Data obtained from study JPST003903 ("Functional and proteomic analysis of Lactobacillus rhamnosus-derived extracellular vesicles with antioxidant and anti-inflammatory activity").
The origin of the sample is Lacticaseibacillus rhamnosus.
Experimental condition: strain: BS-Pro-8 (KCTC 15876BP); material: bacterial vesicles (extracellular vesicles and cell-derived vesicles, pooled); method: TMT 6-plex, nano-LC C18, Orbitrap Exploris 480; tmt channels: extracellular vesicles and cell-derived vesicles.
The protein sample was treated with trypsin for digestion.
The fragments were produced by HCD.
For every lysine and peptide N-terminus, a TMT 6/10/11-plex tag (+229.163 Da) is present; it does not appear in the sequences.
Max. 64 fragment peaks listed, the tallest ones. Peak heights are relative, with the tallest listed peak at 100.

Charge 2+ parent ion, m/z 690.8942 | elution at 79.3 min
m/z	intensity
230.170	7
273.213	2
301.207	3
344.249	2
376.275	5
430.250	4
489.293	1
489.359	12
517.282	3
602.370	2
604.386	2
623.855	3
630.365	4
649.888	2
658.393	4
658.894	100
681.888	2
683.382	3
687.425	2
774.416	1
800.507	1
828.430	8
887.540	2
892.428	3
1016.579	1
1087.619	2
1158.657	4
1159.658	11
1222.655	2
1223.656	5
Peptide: AESLM[Oxidation]DIK (99%)
Mods: oxidation on M5; Calculated mass: 1379.7736 Da; Precursor error: +0.2 ppm; Explained intensity: 80%; Bonds covered: 7 of 7; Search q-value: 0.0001; Precursor neutral mass: 1379.774 Da; Residues whose order the peaks leave open: none
Peaks accounted for: {"376.275": "y1", "489.359": "y2", "604.386": "y3", "301.207": "b1", "430.250": "b2", "517.282": "b3", "630.365": "b4", "892.428": "b6", "687.425": "y4-CH4SO", "800.507": "y5-CH4SO", "887.540": "y6-CH4SO", "1016.579": "y7-CH4SO", "828.430": "b6-CH4SO", "273.213": "a1", "602.370": "a4", "658.894": "precursor-CH4SO^2", "681.888": "precursor-H2O^2", "230.170": "whole tag"}